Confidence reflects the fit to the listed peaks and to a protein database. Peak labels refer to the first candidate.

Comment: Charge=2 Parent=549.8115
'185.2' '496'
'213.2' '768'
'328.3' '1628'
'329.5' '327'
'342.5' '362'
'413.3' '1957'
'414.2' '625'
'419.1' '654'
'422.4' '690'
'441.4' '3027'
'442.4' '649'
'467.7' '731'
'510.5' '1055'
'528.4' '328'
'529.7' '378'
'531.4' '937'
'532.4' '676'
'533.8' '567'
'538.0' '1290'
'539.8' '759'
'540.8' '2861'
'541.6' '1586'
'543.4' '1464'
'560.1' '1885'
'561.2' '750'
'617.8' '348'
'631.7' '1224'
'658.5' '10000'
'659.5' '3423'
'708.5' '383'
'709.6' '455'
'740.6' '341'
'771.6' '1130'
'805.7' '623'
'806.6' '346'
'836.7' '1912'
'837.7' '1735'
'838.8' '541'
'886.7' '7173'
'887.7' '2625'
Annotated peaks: 658.5 y6; 771.6 y7; 886.7 y8; 213.2 b2; 328.3 b3; 441.4 b4; 708.5 b7; 543.4 y5-H2O; 185.2 a2; 413.3 a4; 510.5 a5; 540.8 parent-H2O²⁺; 442.4 b4+i; 659.5 y6+i; 887.7 y8+i
Best hit: LVDLPGLESR (99%)
PTMs: none | Chemical formula: C48H83N13O16 | Calculated monoisotopic mass: 1097.6081 Da | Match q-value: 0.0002 | Measured neutral mass: 1097.608 Da | Order not shown by the fragments: L1-V2, P5-L7, E8-R10

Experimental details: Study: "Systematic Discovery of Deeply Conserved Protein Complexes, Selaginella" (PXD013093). Taxonomy: Selaginella moellendorffii. Conditions of this sample: run type: fraction series; material: green tissue; extract: native protein extract, size exclusion chromatography; fraction: SEC fraction 05. Peptides were generated by digestion with trypsin. MS/MS acquired on Orbitrap Fusion Lumos. MS2 resolution: low (0.5 m/z tolerance).